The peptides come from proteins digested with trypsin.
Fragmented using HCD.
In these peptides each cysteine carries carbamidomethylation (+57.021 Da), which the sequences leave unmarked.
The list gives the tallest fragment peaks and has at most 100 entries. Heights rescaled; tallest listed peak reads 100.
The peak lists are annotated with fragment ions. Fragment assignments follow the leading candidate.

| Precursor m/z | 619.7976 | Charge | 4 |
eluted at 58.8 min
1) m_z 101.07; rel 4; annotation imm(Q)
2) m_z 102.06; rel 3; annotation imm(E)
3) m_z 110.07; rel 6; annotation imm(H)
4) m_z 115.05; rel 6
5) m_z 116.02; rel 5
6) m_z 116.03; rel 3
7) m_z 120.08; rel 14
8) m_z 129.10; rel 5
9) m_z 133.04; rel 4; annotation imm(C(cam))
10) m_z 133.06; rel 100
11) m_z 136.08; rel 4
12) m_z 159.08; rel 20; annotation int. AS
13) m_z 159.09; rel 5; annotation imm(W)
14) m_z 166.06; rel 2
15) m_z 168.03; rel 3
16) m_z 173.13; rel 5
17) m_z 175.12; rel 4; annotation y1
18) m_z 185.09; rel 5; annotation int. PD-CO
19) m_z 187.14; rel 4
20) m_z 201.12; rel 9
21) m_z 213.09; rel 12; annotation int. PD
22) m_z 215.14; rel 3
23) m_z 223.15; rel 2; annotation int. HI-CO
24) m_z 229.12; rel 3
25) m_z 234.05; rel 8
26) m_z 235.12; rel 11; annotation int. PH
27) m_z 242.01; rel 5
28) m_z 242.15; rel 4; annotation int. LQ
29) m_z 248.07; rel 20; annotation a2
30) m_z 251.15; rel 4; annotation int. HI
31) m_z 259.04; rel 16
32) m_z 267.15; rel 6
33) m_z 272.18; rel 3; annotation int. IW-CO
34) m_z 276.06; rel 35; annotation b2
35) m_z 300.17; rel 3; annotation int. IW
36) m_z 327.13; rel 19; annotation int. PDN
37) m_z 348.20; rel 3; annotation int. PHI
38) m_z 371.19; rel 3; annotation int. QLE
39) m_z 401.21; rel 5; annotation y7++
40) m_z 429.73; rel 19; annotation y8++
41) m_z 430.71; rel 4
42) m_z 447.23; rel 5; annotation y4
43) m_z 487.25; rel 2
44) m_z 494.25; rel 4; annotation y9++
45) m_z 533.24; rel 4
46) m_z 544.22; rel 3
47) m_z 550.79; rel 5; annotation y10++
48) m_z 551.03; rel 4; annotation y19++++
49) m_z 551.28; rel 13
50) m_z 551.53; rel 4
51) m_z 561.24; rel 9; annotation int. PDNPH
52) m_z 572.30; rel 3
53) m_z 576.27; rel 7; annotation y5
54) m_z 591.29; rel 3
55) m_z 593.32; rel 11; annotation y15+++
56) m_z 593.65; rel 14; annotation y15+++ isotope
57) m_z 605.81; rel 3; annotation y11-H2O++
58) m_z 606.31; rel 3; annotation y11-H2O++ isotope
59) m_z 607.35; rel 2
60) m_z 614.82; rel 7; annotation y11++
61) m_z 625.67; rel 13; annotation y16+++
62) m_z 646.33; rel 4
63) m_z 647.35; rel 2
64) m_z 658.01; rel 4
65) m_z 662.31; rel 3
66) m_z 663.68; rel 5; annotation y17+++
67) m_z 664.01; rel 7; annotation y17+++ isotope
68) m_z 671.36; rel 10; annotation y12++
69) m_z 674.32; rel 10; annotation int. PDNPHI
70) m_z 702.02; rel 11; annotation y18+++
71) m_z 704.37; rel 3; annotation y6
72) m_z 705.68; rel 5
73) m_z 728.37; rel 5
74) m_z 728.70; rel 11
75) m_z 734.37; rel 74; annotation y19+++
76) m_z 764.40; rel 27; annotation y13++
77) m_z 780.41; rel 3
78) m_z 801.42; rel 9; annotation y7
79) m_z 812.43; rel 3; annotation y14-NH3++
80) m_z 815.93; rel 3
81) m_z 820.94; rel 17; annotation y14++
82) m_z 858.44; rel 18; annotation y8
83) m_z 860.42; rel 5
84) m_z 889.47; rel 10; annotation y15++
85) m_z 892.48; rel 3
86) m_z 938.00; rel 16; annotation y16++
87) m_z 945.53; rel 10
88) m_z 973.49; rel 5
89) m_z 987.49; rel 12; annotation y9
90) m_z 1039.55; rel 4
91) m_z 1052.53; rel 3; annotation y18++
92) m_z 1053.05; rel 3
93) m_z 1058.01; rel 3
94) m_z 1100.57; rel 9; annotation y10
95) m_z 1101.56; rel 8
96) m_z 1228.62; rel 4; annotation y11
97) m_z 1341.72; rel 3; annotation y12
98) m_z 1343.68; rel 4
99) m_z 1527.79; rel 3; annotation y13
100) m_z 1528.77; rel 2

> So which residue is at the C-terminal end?
It is arginine (R).

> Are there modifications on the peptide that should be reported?
No, there is none to report.

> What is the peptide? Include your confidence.
DCPDNPHIWLQLEGPKENASR [near certain, 99%]